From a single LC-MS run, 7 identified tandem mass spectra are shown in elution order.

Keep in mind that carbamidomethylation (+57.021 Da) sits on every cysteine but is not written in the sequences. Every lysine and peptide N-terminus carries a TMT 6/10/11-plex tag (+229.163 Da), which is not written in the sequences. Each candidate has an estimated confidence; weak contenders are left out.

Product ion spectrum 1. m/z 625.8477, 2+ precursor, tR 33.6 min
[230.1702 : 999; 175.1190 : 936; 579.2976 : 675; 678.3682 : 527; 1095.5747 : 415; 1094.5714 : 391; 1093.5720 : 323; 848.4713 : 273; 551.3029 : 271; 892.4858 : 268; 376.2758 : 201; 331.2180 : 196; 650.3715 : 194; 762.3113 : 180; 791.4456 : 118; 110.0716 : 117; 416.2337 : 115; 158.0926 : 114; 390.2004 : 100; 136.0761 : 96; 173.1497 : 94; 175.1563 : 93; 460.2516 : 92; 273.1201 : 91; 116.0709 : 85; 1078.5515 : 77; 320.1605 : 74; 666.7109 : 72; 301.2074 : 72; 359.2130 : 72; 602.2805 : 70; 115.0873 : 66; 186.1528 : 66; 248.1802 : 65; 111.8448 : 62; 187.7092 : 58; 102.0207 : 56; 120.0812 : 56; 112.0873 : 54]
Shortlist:
1) EGYVLGLDR, 99%
Theoretical neutral mass: 1249.6869 Da; Error: -4.9 ppm; Bonds covered: 7 of 8; Organism: Danio rerio
Ions assigned:
[230.1702 : 999 (whole tag); 175.1190 : 936 (y1); 579.2976 : 675 (b3); 678.3682 : 527 (b4); 1095.5747 : 415 (unassigned); 1094.5714 : 391 (unassigned); 1093.5720 : 323 (unassigned); 848.4713 : 273 (b6); 551.3029 : 271 (a3); 892.4858 : 268 (y8); 376.2758 : 201 (unassigned); 331.2180 : 196 (a1); 650.3715 : 194 (a4); 762.3113 : 180 (unassigned); 791.4456 : 118 (b5); 110.0716 : 117 (unassigned); 416.2337 : 115 (b2); 158.0926 : 114 (y1-NH3); 390.2004 : 100 (unassigned); 136.0761 : 96 (immonium Y); 173.1497 : 94 (unassigned); 175.1563 : 93 (unassigned); 460.2516 : 92 (y4); 273.1201 : 91 (y2-NH3); 116.0709 : 85 (unassigned); 1078.5515 : 77 (unassigned); 320.1605 : 74 (int GYV); 666.7109 : 72 (unassigned); 301.2074 : 72 (unassigned); 359.2130 : 72 (b1); 602.2805 : 70 (unassigned); 115.0873 : 66 (unassigned); 186.1528 : 66 (unassigned); 248.1802 : 65 (unassigned); 111.8448 : 62 (unassigned); 187.7092 : 58 (unassigned); 102.0207 : 56 (unassigned); 120.0812 : 56 (unassigned); 112.0873 : 54 (immonium R-NH3)]

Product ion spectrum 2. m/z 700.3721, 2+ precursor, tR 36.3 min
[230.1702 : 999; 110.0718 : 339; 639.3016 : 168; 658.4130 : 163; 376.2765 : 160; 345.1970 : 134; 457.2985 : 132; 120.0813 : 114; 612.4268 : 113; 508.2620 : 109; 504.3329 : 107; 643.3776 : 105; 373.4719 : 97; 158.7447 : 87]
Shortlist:
1) DYMWAQK, 99%
Theoretical neutral mass: 1398.7372 Da; Error: -5.4 ppm; Bonds covered: 5 of 6; Organism: Danio rerio
Ions assigned:
[230.1702 : 999 (whole tag); 110.0718 : 339 (unassigned); 639.3016 : 168 (b3); 658.4130 : 163 (unassigned); 376.2765 : 160 (y1); 345.1970 : 134 (b1); 457.2985 : 132 (unassigned); 120.0813 : 114 (unassigned); 612.4268 : 113 (unassigned); 508.2620 : 109 (b2); 504.3329 : 107 (y2); 643.3776 : 105 (unassigned); 373.4719 : 97 (unassigned); 158.7447 : 87 (unassigned)]

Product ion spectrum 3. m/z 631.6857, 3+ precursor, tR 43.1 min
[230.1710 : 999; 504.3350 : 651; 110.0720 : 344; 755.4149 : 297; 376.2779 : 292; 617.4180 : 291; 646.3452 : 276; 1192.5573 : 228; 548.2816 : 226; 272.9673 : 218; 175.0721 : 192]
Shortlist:
1) MEGVSSQLSQLQK, 90%
Theoretical neutral mass: 1892.0443 Da; Error: -4.8 ppm; Bonds covered: 4 of 12; Organism: Danio rerio
Ions assigned:
[230.1710 : 999 (whole tag); 504.3350 : 651 (y2); 110.0720 : 344 (unassigned); 755.4149 : 297 (unassigned); 376.2779 : 292 (y1); 617.4180 : 291 (y3); 646.3452 : 276 (b4); 1192.5573 : 228 (unassigned); 548.2816 : 226 (unassigned); 272.9673 : 218 (unassigned); 175.0721 : 192 (unassigned)]

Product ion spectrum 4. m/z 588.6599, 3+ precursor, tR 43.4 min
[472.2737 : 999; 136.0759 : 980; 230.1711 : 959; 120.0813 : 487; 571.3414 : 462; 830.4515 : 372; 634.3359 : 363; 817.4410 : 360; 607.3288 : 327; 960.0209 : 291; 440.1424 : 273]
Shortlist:
1) GGQVYTVPVGGMLTR, 90%
Theoretical neutral mass: 1762.9603 Da; Error: -1.4 ppm; Bonds covered: 4 of 14; Organism: Danio rerio
Ions assigned:
[472.2737 : 999 (b3); 136.0759 : 980 (immonium Y); 230.1711 : 959 (whole tag); 120.0813 : 487 (unassigned); 571.3414 : 462 (b4); 830.4515 : 372 (y8); 634.3359 : 363 (y6); 817.4410 : 360 (b6-H2O); 607.3288 : 327 (unassigned); 960.0209 : 291 (unassigned); 440.1424 : 273 (unassigned)]

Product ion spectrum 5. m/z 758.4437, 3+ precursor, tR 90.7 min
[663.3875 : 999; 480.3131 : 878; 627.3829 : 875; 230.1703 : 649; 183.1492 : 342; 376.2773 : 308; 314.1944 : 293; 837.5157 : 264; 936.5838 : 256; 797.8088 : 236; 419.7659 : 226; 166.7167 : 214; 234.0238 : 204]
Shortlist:
1) IHFPLVTYSPIISAEK, 90%
Theoretical neutral mass: 2272.3237 Da; Error: -6.3 ppm; Bonds covered: 6 of 15
Ions assigned:
[663.3875 : 999 (y4); 480.3131 : 878 (b2); 627.3829 : 875 (b3); 230.1703 : 649 (whole tag); 183.1492 : 342 (unassigned); 376.2773 : 308 (y1); 314.1944 : 293 (b3^2+); 837.5157 : 264 (b5); 936.5838 : 256 (b6); 797.8088 : 236 (unassigned); 419.7659 : 226 (unassigned); 166.7167 : 214 (unassigned); 234.0238 : 204 (unassigned)]

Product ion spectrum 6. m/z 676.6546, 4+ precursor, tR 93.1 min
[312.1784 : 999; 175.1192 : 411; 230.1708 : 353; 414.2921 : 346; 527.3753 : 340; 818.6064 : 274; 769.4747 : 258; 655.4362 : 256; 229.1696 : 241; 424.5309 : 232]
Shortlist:
1) LALQNIGSMVKPGGILIIDHR, 90%
Theoretical neutral mass: 2702.6035 Da; Error: -5.3 ppm; Bonds covered: 6 of 20; Organism: Danio rerio
Ions assigned:
[312.1784 : 999 (y2); 175.1192 : 411 (y1); 230.1708 : 353 (whole tag); 414.2921 : 346 (b2); 527.3753 : 340 (b3); 818.6064 : 274 (unassigned); 769.4747 : 258 (b5); 655.4362 : 256 (b4); 229.1696 : 241 (unassigned); 424.5309 : 232 (unassigned)]

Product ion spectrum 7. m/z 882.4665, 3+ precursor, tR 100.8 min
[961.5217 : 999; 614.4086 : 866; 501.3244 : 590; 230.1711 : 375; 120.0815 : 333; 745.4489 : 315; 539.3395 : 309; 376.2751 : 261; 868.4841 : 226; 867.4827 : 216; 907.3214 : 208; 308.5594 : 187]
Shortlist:
1) ATVLMTDINEFNTVNDVYK, 90%
Theoretical neutral mass: 2644.3824 Da; Error: -1.8 ppm; Bonds covered: 7 of 18; Organism: Danio rerio
Ions assigned:
[961.5217 : 999 (b7); 614.4086 : 866 (b4); 501.3244 : 590 (b3); 230.1711 : 375 (whole tag); 120.0815 : 333 (immonium F); 745.4489 : 315 (b5); 539.3395 : 309 (y2); 376.2751 : 261 (y1); 868.4841 : 226 (y5 isotope); 867.4827 : 216 (y5); 907.3214 : 208 (unassigned); 308.5594 : 187 (unassigned)]

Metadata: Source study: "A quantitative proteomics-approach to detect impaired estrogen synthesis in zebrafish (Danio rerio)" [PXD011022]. The biological source of the sample is Danio rerio. The sample: material: testis; time: 21 days exposure. Digestion: trypsin. Data acquired on Q Exactive.